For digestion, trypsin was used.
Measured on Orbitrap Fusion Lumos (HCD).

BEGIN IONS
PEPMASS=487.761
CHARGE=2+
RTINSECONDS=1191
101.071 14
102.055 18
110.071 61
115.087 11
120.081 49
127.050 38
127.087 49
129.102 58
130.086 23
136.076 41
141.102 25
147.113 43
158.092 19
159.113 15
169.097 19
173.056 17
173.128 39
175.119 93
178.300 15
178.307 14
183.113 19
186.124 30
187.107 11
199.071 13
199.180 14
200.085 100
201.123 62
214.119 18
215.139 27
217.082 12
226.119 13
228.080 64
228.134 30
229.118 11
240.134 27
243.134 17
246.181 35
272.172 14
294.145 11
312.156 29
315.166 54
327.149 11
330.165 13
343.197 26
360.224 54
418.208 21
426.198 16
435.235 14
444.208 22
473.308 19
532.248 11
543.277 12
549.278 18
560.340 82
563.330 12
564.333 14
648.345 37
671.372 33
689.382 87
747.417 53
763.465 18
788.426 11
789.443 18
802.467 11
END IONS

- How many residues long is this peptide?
  Length: 9 residues.

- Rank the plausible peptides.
  GDIESINVK [very strong, 99%]

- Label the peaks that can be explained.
  147.113 = y1 | 246.181 = y2 | 360.224 = y3 | 473.308 = y4 | 560.340 = y5 | 689.382 = y6 | 802.467 = y7 | 173.056 = b2 | 129.102 = y1-H2O | 130.086 = y1-NH3 | 343.197 = y3-NH3 | 671.372 = y6-H2O | 312.156 = internal IES-H2O | 315.166 = internal SIN | 330.165 = internal IES | 444.208 = internal ESIN | 102.055 = E immonium

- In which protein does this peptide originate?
  RRM domain-containing protein (O3P69_004310, A0AAW0UHK1), residues 81 to 89.